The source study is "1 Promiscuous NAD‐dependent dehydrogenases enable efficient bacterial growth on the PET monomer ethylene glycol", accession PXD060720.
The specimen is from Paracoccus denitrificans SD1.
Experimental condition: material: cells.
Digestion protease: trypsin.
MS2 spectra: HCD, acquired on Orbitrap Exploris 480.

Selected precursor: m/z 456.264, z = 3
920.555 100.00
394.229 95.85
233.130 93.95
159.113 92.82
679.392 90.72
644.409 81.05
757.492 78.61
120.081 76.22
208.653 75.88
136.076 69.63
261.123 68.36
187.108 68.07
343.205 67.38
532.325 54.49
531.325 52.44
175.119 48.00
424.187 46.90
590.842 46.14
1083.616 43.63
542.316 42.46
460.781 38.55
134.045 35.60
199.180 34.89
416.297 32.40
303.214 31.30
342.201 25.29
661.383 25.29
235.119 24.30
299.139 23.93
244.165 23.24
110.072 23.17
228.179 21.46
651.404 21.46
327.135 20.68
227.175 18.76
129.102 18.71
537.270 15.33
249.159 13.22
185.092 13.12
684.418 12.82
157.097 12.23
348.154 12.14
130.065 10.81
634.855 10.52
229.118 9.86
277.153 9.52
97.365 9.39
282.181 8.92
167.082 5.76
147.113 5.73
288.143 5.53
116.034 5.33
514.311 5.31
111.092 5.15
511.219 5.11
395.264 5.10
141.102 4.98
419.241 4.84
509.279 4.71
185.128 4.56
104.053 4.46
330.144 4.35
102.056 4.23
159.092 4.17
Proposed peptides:
- VSPYYLLDLKR (99%)
Modified residues: none | Intensity explained: 70% | Backbone bonds with an ion: 9 of 10 | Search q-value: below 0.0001 | Protein match: Transcriptional regulator, LysR family (Pden_4248, A1B9W8) | Position in protein: 280-290 | Organism: Paracoccus denitrificans | Neutral mass: 1365.770 Da | Residues the ladder does not order: V1-S2
Ion assignments: 175.119 (y1+); 303.214 (y2+); 416.297 (y3+); 208.653 (y3++); 531.325 (y4+); 644.409 (y5+); 757.492 (y6+); 920.555 (y7+); 460.781 (y7++); 1083.616 (y8+); 542.316 (y8++); 590.842 (y9++); 394.229 (y9+++); 187.108 (b2+); 159.113 (a2+); 157.097 (SP-CO internal); 167.082 (SP-H2O internal); 185.092 (SP internal); 199.180 (LL-CO internal); 227.175 (LL internal); 229.118 (LD internal); 233.130 (PY-CO internal); 249.159 (YL-CO internal); 261.123 (PY internal); 277.153 (YL internal); 299.139 (YY-CO internal); 327.135 (YY internal); 330.144 (SPY-H2O internal); 342.201 (LLD internal); 348.154 (SPY internal); 424.187 (PYY internal); 511.219 (SPYY internal); 537.270 (PYYL internal); 136.076 (immonium Y)